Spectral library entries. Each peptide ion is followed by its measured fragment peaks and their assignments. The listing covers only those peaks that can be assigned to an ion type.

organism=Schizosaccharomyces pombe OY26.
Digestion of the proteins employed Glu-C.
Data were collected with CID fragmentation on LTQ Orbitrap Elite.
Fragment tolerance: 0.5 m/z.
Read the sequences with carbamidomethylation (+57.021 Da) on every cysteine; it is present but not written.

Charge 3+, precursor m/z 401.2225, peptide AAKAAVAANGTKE
mz = 256.69 | intensity = 30 | label = b6(2+)
mz = 292.32 | intensity = 64 | label = b7(2+)
mz = 310.22 | intensity = 30 | label = y6(2+)
mz = 327.78 | intensity = 98 | label = b8(2+)
mz = 345.75 | intensity = 33 | label = y7(2+)
mz = 385.04 | intensity = 38 | label = b9(2+)
mz = 413.39 | intensity = 28 | label = b10(2+) or b5
mz = 434.26 | intensity = 74 | label = y4
mz = 512.36 | intensity = 88 | label = b6
mz = 513.36 | intensity = 29 | label = b6 isotope
mz = 528.14 | intensity = 52 | label = b12(2+)
mz = 530.36 | intensity = 25 | label = y11(2+) or y5-H2O
mz = 531.32 | intensity = 25 | label = y5-NH3
mz = 548.35 | intensity = 92 | label = y5
mz = 583.40 | intensity = 100 | label = b7
mz = 619.36 | intensity = 29 | label = y6
mz = 654.49 | intensity = 37 | label = b8
Probability correct: 99%